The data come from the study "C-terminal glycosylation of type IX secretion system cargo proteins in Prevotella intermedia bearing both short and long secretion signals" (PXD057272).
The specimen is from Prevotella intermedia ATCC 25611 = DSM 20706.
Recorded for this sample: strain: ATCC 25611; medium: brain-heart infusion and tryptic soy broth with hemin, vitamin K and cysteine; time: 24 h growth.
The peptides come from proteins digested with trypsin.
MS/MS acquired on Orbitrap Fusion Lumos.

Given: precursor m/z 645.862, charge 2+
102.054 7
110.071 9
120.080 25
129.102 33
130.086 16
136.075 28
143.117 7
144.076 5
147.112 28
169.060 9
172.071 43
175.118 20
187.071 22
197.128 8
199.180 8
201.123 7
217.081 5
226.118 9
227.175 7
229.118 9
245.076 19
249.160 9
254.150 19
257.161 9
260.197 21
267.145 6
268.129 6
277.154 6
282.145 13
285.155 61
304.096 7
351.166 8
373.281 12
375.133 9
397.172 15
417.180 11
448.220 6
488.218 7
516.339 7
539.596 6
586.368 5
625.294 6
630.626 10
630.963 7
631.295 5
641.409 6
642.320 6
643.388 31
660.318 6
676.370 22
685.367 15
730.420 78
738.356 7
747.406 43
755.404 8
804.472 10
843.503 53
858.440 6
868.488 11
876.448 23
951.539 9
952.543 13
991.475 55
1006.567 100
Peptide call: NGIYLSGGGALLR - 99%
Modifications: none
Formula: C57H95N17O17
Calculated monoisotopic mass: 1289.7092 Da
Intensity explained: 44%
Bond coverage: 7 of 12
From protein: Cell shape-determining protein MreB (mreB, A0A0S3ULS5)
Measured neutral mass: 1289.709 Da
Ion assignments:
136.075  Y immonium
144.076  a2+
172.071  b2+
175.118  y1+
199.180  internal LL-CO
201.123  internal LS
227.175  internal LL
249.160  internal IY-CO
257.161  a3+
267.145  b3-H2O+
268.129  b3-NH3+
277.154  internal IY
285.155  b3+
448.220  b4+
586.368  y6+
643.388  y7+
730.420  y8+
843.503  y9+
1006.567  y10+